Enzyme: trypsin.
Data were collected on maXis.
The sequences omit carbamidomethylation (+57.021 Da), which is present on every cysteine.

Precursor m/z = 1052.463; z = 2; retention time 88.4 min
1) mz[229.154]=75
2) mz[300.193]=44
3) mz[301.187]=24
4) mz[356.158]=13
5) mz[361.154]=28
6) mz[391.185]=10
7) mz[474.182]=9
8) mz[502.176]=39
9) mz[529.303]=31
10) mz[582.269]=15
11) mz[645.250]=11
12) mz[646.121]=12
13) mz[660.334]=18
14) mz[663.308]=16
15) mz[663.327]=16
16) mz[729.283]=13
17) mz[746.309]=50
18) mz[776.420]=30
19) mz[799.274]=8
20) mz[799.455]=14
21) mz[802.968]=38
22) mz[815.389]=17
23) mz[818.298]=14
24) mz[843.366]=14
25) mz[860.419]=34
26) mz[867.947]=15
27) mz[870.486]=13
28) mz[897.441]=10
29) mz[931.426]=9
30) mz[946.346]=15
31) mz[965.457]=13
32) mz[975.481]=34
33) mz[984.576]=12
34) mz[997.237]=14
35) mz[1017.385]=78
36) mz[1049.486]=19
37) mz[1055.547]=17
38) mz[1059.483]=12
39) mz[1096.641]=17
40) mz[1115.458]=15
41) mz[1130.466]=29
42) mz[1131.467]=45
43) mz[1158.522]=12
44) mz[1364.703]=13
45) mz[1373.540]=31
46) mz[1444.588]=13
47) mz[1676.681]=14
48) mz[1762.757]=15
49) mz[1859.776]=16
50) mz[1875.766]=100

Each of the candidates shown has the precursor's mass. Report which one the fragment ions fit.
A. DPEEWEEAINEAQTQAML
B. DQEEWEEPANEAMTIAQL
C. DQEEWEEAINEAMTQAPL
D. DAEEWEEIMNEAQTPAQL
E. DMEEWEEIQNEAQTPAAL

Selected: C, DQEEWEEAINEAMTQAPL.

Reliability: 0.99
Matched peaks:
- b16, 1875.766
- b8, 1017.385
- y2, 229.154
- y3, 300.193
- b4, 502.176
- y8, 860.419
- y5, 529.303
- b11, 1373.540
- b9, 1130.466
- internal-MTQ, 361.154
- y6, 660.334
- b7, 946.346
- b14, 1676.681
- b12, 1444.588
- a4, 474.182
- b6-H2O, 799.274